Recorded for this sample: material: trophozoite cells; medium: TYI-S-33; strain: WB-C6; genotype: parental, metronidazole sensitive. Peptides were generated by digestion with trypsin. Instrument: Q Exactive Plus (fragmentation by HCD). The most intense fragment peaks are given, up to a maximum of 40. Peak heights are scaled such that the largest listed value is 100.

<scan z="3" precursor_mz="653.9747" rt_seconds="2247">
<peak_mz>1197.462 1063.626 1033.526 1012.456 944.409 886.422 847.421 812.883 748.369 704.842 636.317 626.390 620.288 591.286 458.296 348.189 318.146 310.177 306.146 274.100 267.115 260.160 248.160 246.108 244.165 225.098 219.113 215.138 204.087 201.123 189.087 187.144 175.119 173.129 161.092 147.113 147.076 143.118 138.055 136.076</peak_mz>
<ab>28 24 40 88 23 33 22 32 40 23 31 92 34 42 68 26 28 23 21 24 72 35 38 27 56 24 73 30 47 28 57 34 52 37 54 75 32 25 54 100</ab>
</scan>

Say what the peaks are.
| m/z | ion |
|---|---|
| 147.113 | y1 |
| 248.160 | y2 |
| 458.296 | y4 |
| 626.390 | y6 |
| 636.317 | y11(2+) |
| 704.842 | y12(2+) |
| 748.369 | y13(2+) |
| 812.883 | y14(2+) |
| 886.422 | y15(2+) |
| 620.288 | y16(3+) |
| 189.087 | b2 |
| 1197.462 | b10 |
| 318.146 | b3-H2O |
| 161.092 | a2 |
| 187.144 | internal-IT-CO |
| 215.138 | internal-IT |
| 225.098 | internal-SH |
| 136.076 | Y immonium |

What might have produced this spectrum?
TSFESHTEYDHPAPITK
Conf.: confident
Competing matches: none in contention